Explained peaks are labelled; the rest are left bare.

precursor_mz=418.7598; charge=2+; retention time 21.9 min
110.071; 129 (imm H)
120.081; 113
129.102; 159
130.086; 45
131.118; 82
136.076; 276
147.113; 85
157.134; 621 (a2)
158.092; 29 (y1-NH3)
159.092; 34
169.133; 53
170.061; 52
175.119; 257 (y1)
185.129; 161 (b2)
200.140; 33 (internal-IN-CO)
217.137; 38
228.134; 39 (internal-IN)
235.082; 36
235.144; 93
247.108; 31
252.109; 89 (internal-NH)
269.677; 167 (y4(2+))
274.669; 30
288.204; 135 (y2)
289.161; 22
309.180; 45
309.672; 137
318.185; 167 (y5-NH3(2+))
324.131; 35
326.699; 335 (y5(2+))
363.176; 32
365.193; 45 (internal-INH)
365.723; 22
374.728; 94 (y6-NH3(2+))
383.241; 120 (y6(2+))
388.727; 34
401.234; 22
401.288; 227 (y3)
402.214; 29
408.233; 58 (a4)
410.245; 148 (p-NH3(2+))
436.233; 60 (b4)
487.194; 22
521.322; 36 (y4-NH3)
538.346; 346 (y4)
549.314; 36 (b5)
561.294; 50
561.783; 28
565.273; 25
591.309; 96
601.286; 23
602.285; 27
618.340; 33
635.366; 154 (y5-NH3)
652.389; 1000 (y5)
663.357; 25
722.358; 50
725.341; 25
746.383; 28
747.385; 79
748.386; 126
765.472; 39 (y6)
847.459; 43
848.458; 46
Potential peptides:
* AINHILR - almost certain
Modified residues: none | Molecular formula: C37H65N13O9 | Precursor mass error: +2.7 ppm | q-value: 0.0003 | From protein: Uncharacterized protein (Celly_3106, F0RDW8) | Taxon: Cellulophaga lytica | Neutral mass: 835.505 Da | Stretches of unproven order: none

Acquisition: Species listed for the study: Cellulophaga lytica and Pseudosulfitobacter pseudonitzschiae. Sample conditions: material: cells from agar colonies; medium: RMAR agar (1.2% agar). The enzyme used for digestion was trypsin. Setup: Orbitrap Exploris 480, HCD.